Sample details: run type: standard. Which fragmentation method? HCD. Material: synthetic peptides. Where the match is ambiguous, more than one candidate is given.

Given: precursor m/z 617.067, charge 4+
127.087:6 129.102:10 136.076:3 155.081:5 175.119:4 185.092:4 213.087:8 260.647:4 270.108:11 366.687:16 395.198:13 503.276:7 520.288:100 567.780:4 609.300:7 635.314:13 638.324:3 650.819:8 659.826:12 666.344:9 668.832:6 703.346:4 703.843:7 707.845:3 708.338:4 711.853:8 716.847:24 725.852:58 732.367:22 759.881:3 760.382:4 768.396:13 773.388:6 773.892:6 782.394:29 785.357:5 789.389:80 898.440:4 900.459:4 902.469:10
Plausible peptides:
  KSTSVYPHFSTTNLIGPDPTFR: very high
PTMs: none
Intensity explained: 85%
Assigned peaks: 175.119 (y1), 520.288 (y4), 260.647 (y4++), 635.314 (y5), 732.367 (y6), 366.687 (y6++), 789.389 (y7), 395.198 (y7++), 902.469 (y8), 666.344 (b6), 900.459 (b8), 567.780 (b10++), 668.832 (b12++), 725.852 (b13++), 782.394 (b14++), 609.300 (b11-H2O++), 659.826 (b12-H2O++), 716.847 (b13-H2O++), 773.388 (b14-H2O++), 127.087 (int. GP-CO), 155.081 (int. GP), 185.092 (int. PD-CO), 213.087 (int. PD), 270.108 (int. GPD), 136.076 (imm(Y)), 773.892 (b14-H2O++ isotope)